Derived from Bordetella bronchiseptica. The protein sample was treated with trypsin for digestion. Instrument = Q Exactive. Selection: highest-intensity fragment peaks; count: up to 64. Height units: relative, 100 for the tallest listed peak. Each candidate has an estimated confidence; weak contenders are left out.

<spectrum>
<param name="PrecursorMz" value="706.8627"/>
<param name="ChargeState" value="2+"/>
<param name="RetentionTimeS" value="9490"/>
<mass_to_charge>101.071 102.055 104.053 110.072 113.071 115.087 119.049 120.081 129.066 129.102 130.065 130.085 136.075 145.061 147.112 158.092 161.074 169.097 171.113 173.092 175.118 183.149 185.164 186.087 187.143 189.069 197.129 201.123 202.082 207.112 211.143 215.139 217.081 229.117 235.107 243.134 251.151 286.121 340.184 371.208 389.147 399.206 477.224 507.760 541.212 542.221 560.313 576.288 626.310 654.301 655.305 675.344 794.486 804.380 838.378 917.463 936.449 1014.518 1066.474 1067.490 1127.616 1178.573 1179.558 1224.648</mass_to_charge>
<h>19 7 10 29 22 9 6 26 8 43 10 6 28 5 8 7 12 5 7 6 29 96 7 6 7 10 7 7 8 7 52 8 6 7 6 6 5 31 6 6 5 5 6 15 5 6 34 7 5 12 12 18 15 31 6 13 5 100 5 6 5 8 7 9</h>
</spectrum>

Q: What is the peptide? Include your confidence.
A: GMPLPLEN[+0.9840]GGVATR
Probability: 0.99
Next best: nothing close

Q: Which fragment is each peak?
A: [(175.118, "y1"), (560.313, "y6"), (675.344, "y7"), (804.380, "y8"), (917.463, "y9"), (1014.518, "y10"), (507.760, "y10^2"), (1127.616, "y11"), (1224.648, "y12"), (189.069, "b2"), (286.121, "b3"), (399.206, "b4"), (158.092, "y1-17"), (161.074, "a2"), (371.208, "a4"), (340.184, "int PLE"), (102.055, "imm E"), (104.053, "imm M")]

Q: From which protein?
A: 3-beta hydroxysteroid dehydrogenase/isomerase family protein (L490_4997, A0ABR4RFC8), residues 221 to 234.

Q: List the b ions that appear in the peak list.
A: b2, b3 and b4.